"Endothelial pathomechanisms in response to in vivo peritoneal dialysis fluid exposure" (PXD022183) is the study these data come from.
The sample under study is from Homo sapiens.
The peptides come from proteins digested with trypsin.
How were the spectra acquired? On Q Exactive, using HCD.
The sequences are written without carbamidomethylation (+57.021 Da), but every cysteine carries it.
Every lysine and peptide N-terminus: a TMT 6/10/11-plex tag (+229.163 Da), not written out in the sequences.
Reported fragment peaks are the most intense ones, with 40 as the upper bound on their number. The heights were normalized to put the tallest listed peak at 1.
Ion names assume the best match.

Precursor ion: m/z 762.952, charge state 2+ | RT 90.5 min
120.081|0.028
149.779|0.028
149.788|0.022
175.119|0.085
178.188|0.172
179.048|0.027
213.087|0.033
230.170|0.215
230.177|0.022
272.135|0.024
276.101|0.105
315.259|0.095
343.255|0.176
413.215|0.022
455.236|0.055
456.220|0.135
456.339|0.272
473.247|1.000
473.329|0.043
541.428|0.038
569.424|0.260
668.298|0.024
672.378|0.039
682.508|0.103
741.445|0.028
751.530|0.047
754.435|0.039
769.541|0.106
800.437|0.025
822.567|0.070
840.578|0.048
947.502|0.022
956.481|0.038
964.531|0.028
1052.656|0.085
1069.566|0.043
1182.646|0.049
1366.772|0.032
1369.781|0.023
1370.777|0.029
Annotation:
m/z 175.119: y1
m/z 213.087: internal PD
m/z 230.170: intact tag
m/z 272.135: y2-NH3
m/z 315.259: a1
m/z 343.255: b1
m/z 455.236: y4-H2O
m/z 456.220: y4-NH3
m/z 456.339: b2
m/z 473.247: y4
m/z 541.428: a3
m/z 569.424: b3
m/z 668.298: y6-NH3
m/z 682.508: b4
m/z 751.530: b5-H2O
m/z 754.435: prec-NH3²⁺
m/z 769.541: b5
m/z 822.567: b6-H2O
m/z 840.578: b6
m/z 956.481: y9
m/z 1052.656: b8
m/z 1069.566: y10
m/z 1182.646: y11
Peptide call: LLIISAPDPSNR [0.99]
Molecular formula: C65[13C]4H118N17[15N]O20
Calculated mass: 1523.8874 Da
Explained intensity: 81%
From protein: Sushi repeat-containing protein SRPX2 (SRPX2, O60687)
Protein positions: 344-355
Organism: Homo sapiens
Precursor neutral mass: 1523.889 Da
Residues the ladder does not order: P7-D8, P9-N11